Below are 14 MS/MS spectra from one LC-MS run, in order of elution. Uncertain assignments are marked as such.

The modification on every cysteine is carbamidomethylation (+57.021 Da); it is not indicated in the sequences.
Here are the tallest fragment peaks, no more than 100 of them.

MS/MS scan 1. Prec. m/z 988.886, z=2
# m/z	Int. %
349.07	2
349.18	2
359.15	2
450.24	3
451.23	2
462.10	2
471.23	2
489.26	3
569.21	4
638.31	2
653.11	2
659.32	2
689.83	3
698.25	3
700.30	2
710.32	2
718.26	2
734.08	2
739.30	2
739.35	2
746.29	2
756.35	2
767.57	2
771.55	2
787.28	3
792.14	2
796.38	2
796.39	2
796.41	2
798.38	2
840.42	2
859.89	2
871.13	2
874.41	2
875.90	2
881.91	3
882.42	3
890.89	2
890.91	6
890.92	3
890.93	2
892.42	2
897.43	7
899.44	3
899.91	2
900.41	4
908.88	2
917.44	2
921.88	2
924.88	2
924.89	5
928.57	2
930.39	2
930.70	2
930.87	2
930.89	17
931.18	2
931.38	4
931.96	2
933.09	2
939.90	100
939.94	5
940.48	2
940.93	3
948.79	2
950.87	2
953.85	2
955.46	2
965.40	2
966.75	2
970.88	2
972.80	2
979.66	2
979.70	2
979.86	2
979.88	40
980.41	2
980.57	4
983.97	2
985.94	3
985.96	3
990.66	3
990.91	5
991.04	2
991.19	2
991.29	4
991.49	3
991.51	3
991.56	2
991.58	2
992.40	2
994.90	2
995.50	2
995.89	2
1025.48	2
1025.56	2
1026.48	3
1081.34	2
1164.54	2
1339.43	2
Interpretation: S[+79.9663]RTGSESS[+79.9663]QTGTSTTSSR (confidence 30%) / S[+79.9663]RTGSES[+79.9663]SQTGTSTTSSR (confidence 25%) / SRTGS[+79.9663]ESS[+79.9663]QTGTSTTSSR (confidence 15%) / SRTGS[+79.9663]ES[+79.9663]SQTGTSTTSSR (confidence 10%) / other (confidence 20%)
The site of the modification is ambiguous.
What each peak is for the first candidate: 349.18 = y3, 450.24 = y4, 471.23 = b5-H3PO4, 569.21 = b5, 638.31 = y6, 698.25 = b6, 739.30 = y14-H2O²⁺, 739.35 = y7, 796.38 = y8, 897.43 = y9, 939.90 = parent-H3PO4²⁺, 979.88 = parent-H2O²⁺, 1025.48 = y10, 1339.43 = b12

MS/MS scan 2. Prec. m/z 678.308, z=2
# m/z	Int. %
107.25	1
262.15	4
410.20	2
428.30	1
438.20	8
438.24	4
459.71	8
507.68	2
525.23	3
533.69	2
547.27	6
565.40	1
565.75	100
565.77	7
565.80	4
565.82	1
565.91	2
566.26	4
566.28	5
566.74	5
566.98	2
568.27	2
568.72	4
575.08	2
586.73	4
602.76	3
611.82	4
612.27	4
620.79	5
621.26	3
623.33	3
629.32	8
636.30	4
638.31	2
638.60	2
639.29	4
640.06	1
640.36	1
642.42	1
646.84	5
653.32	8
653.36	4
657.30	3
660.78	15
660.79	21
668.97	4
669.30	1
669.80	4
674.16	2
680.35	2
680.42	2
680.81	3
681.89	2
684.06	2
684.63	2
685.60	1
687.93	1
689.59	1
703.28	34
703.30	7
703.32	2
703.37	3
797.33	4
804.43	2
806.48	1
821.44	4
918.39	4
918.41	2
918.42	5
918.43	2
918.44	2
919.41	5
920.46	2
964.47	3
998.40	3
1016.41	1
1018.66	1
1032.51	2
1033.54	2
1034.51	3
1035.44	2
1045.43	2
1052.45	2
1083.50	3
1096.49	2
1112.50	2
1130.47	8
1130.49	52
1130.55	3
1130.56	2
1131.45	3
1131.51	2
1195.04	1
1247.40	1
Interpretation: unidentified

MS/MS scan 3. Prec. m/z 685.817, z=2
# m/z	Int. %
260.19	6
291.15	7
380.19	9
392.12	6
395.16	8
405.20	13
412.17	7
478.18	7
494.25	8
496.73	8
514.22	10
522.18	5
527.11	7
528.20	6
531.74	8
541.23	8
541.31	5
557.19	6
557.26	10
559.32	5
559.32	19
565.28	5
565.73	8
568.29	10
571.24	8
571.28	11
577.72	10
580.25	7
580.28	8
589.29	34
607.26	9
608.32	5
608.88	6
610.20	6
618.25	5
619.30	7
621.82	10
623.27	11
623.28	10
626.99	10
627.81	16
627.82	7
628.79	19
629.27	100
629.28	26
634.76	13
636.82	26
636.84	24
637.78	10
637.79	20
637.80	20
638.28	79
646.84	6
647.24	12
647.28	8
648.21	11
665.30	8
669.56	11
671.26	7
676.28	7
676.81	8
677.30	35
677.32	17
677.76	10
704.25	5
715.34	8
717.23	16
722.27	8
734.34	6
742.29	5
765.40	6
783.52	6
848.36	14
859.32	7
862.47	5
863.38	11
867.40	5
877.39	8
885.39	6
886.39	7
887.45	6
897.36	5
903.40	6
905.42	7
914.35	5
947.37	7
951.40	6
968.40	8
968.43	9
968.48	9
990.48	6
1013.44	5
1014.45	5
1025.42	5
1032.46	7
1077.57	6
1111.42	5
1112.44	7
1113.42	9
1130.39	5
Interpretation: YMKAAEMGMPNK (confidence 50%) / other (confidence 50%)
What each peak is: 395.16 = y7-NH3²⁺, 405.20 = b3-H2O, 494.25 = b4, 565.28 = b5, 676.81 = parent-H2O²⁺, 677.30 = parent-NH3²⁺, 677.32 = y6, 877.39 = y8, 1013.44 = b9, 1014.45 = b9+i

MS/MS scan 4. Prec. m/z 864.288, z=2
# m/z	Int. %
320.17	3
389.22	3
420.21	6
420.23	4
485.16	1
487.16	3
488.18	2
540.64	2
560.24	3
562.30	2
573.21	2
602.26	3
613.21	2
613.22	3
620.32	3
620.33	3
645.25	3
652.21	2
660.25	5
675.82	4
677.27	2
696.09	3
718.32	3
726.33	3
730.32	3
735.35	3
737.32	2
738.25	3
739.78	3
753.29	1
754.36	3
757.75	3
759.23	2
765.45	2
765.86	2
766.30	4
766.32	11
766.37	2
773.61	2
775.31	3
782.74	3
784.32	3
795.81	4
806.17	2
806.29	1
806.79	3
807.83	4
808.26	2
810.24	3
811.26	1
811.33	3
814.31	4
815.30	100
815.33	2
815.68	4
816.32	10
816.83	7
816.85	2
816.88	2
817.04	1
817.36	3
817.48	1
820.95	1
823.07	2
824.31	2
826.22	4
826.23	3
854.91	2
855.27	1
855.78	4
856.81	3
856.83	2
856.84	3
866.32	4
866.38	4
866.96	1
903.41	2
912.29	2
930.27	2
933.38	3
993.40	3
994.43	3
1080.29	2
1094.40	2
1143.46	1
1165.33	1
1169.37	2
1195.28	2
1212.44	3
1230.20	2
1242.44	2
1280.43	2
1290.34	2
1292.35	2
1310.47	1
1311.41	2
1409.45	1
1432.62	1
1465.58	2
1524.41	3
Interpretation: unassigned

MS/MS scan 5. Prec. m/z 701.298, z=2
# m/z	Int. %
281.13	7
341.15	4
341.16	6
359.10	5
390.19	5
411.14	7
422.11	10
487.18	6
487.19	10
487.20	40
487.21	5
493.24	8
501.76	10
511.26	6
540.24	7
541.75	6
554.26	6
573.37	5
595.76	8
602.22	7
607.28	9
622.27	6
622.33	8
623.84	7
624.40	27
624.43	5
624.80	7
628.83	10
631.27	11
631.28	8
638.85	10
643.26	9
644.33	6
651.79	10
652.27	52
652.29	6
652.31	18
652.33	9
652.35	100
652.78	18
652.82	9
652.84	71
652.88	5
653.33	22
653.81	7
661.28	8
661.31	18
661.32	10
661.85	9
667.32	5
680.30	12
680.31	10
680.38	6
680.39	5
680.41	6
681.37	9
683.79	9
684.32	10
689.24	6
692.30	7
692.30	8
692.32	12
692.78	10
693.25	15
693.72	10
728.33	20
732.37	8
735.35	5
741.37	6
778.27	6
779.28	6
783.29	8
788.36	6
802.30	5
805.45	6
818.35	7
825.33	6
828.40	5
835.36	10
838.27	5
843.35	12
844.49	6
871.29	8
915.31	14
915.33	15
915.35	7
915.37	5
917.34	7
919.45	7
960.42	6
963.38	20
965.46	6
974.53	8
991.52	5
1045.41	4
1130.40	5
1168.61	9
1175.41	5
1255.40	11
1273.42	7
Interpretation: no reliable match

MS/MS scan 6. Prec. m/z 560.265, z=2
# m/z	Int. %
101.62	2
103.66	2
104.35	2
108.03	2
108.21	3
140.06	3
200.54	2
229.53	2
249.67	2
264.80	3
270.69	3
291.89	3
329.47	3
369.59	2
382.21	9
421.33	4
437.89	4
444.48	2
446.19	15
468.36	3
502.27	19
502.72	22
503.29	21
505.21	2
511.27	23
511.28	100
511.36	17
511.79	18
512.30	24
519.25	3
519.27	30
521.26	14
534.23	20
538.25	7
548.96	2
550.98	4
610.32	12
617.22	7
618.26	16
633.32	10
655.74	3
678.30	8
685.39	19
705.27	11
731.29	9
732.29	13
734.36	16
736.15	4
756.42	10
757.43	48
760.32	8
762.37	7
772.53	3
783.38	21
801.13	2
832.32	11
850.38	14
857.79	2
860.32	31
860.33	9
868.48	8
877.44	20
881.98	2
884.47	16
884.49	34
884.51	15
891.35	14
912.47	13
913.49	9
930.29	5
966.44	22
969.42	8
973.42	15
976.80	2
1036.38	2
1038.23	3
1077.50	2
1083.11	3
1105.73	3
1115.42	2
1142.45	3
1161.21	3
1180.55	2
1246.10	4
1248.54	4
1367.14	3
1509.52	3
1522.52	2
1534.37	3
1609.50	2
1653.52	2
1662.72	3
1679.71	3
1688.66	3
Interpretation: HQAS[+79.9663]INELK (confidence 80%) / other (confidence 20%)
What each peak is: 503.29 = y4, 511.28 = parent-H3PO4²⁺, 519.27 = b5-H3PO4, 633.32 = b6-H3PO4, 685.39 = y6-H3PO4, 731.29 = b6, 756.42 = y7-H3PO4, 783.38 = y6, 860.33 = b7, 884.49 = y8-H3PO4, 973.42 = b8

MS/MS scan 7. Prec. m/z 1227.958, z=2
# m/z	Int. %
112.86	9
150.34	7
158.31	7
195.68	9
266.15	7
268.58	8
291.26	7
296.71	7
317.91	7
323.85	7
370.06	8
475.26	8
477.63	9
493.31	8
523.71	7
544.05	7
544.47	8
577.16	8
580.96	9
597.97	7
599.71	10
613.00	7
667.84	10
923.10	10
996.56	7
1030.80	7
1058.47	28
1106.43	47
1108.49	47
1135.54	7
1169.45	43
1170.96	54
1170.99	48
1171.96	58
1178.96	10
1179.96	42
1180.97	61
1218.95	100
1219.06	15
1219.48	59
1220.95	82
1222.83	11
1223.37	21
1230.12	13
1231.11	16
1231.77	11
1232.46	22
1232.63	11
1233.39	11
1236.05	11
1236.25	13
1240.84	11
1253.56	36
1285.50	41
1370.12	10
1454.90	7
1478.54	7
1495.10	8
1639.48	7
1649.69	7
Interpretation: unidentified

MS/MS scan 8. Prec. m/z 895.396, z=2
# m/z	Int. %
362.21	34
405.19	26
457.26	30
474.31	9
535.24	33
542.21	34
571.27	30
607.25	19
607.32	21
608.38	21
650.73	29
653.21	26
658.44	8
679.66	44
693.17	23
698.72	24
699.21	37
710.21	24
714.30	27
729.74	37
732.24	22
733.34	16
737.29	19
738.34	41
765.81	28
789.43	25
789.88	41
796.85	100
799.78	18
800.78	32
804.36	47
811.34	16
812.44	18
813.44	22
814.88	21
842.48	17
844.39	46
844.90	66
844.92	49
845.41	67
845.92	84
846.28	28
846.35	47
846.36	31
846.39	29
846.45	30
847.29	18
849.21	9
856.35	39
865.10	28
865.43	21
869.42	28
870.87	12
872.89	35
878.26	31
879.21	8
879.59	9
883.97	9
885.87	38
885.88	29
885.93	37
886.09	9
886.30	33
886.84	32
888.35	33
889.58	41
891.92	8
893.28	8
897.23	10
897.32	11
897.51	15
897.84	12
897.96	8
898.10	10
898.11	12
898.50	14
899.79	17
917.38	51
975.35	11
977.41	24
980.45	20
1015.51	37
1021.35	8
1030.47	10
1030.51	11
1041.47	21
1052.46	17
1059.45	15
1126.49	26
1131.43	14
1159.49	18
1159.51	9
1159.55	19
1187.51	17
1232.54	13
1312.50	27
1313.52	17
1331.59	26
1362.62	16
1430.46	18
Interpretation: no reliable match

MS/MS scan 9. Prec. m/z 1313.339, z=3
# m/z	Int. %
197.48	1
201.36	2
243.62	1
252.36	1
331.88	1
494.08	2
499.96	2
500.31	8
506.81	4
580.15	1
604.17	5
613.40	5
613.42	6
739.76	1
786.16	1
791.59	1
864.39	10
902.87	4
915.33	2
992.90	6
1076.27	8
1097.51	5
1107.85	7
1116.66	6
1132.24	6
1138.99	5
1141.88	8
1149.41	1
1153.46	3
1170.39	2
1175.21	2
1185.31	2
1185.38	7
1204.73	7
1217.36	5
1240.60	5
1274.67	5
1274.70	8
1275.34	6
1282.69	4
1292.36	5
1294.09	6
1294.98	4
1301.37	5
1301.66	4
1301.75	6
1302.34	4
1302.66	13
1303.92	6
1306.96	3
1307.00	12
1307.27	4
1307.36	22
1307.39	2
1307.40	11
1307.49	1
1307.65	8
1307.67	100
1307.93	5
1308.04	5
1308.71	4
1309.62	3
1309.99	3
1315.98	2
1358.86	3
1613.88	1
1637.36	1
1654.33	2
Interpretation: not identified

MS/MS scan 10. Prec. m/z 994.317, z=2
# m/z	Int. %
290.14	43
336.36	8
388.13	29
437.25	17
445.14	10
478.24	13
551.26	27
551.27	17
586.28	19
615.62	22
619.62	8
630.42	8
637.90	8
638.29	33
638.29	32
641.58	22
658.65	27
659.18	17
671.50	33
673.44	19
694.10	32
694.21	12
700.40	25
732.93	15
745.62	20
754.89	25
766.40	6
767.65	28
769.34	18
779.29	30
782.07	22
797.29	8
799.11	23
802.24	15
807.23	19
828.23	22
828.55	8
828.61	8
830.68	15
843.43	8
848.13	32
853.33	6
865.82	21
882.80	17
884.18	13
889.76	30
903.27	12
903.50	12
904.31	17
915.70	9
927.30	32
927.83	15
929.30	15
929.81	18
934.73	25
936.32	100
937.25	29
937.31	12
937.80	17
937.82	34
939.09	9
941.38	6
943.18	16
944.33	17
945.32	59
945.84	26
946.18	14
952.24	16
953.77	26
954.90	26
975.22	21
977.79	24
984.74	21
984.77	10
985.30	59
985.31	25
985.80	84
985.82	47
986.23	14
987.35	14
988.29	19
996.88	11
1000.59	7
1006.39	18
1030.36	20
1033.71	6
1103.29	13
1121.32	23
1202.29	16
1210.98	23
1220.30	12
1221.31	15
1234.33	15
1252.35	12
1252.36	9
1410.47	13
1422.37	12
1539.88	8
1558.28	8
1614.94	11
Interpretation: no confident match

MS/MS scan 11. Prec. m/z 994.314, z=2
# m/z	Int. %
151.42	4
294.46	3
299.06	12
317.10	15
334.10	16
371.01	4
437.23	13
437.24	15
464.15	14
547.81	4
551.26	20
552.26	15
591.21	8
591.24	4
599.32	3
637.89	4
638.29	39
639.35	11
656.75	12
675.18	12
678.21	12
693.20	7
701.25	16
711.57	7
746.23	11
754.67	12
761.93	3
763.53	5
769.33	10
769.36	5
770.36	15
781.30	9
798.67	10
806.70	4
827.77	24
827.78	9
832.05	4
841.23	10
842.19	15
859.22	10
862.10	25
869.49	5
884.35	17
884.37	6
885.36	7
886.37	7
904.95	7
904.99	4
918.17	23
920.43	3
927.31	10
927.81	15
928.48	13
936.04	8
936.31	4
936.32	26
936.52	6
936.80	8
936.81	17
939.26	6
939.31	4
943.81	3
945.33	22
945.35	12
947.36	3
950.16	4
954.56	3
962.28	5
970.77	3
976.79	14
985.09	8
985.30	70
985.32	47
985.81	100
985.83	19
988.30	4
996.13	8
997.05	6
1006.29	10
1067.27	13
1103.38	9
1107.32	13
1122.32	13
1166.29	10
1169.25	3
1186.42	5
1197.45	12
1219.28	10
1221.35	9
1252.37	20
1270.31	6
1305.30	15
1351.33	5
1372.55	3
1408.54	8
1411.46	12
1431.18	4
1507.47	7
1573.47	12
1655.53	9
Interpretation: no reliable match

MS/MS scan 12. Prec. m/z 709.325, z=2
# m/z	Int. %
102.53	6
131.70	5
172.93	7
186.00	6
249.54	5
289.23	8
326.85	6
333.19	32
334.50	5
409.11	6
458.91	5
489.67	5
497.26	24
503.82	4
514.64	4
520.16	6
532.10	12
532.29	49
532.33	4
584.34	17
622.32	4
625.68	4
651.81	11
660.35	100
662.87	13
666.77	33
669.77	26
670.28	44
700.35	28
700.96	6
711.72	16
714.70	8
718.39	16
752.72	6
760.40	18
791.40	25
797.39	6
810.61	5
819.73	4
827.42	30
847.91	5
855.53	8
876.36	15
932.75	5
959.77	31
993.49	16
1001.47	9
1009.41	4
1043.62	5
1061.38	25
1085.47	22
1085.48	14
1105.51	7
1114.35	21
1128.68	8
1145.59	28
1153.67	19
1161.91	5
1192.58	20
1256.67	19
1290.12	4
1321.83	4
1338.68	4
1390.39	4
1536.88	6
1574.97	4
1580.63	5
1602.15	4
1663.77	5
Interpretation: no peptide assigned

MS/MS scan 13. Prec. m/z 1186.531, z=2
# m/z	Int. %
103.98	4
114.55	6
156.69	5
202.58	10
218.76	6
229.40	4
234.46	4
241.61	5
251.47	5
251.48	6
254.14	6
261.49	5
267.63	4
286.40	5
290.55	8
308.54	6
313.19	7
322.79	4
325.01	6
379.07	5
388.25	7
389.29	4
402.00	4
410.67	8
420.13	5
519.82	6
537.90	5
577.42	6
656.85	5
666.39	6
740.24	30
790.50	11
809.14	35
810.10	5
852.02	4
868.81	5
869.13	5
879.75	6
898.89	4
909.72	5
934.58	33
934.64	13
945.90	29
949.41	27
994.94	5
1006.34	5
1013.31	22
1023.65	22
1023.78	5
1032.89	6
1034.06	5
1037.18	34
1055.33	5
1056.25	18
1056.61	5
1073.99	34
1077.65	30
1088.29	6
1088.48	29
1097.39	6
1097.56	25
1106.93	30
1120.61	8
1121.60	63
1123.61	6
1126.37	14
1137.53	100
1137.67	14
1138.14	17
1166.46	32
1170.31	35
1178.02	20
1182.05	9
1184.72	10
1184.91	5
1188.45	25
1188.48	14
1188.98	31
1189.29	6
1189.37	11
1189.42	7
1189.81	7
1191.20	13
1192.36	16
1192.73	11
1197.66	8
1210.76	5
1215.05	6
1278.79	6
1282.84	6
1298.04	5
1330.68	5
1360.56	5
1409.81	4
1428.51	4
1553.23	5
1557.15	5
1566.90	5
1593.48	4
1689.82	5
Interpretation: unassigned

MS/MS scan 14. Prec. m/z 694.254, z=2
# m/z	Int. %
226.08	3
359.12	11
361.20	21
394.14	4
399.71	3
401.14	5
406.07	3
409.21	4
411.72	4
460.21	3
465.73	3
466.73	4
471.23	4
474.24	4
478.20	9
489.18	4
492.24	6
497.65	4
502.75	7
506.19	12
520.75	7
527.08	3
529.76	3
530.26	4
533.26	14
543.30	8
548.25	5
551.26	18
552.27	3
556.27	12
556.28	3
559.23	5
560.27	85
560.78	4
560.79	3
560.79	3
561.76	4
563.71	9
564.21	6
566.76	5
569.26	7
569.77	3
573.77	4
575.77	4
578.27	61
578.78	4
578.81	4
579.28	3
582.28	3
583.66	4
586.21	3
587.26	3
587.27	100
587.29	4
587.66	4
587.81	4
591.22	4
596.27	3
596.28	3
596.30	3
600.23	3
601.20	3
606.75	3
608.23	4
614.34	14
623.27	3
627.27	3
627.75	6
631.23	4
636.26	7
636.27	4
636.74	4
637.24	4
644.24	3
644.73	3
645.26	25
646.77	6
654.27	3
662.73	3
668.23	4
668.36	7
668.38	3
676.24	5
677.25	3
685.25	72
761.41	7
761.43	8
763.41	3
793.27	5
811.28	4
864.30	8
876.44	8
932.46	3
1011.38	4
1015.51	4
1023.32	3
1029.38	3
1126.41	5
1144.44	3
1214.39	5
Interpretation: not identified

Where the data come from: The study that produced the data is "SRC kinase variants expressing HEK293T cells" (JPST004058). organism=Homo sapiens. Peptides were generated by digestion with trypsin.